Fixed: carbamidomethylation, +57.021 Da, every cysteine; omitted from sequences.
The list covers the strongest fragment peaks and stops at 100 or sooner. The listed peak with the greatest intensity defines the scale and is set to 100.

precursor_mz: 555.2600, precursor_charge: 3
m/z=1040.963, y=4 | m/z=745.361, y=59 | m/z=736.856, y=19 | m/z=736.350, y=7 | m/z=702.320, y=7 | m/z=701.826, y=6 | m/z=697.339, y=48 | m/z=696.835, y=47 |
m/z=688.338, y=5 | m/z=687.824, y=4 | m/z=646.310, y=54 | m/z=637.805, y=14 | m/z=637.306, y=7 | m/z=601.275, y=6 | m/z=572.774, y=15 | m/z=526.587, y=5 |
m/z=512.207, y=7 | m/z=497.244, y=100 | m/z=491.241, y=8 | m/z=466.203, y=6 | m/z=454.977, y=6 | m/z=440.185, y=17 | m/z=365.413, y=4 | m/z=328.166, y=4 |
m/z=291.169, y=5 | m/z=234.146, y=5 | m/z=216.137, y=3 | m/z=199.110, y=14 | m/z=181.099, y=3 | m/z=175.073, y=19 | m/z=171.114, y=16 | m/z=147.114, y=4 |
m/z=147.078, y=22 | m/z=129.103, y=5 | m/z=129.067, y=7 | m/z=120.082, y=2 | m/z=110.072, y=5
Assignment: SSPTFSQTDREHGSK
Confidence in the match: 90%
Mods: none
Chemical formula: C68H106N22O27
Monoisotopic mass: 1662.7598 Da
Precursor error: -1.0 ppm
Explained intensity: 78%
Residues whose order the peaks leave open: S6-H12
Annotation: imm H (110.07), imm F (120.08), y1-H2O+ (129.10), a2+ (147.08), y1+ (147.11), PT-CO internal (171.11), b2+ (175.07), PT-H2O internal (181.10), PT internal (199.11), y2-H2O+ (216.14), y2+ (234.15), y3+ (291.17), y13+++ (497.24), y10++ (572.77), y11-H2O++ (637.31), y11++ (646.31), y12-H2O++ (687.82), y12++ (696.84), y12++ M+1 (697.34), y13-H2O++ (736.35), y13++ (745.36)

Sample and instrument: Source species: Homo sapiens. Fragment ions were generated by HCD.